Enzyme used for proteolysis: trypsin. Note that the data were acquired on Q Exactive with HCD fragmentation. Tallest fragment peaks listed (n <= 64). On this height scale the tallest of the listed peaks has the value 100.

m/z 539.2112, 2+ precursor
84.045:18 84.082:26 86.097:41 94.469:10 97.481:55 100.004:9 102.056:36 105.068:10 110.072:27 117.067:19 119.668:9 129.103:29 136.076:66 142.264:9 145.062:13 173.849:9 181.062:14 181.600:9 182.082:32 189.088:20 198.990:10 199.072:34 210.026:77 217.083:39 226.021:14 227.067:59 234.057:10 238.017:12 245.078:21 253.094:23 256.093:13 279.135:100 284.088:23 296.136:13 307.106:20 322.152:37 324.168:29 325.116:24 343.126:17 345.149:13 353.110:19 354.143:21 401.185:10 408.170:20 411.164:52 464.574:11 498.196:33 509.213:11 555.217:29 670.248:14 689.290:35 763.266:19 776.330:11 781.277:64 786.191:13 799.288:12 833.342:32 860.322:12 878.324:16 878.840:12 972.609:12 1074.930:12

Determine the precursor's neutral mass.
1076.408 Da, which is the difference m/z − 1.00728 multiplied by 2.

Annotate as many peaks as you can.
{"y1": 182.082, "y2": 279.135, "y6": 689.290, "y6(2+)": 345.149, "y7": 776.330, "y8": 833.342, "b2": 245.078, "b8": 799.288, "y8-H2O(2+)": 408.170, "b2-H2O": 227.067, "b3-H2O": 284.088, "b8-H2O": 781.277, "b9-H2O": 878.324, "a1": 102.056, "a2": 217.083, "int. GS-CO": 117.067, "int. GS": 145.062, "int. HD": 253.094, "int. GTH": 296.136, "int. THD": 354.143, "int. GTHD": 411.164, "imm E-H2O": 84.045, "imm H": 110.072, "imm Y": 136.076}

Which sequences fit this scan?
EDGSGTHDPY
ID confidence: high, 99%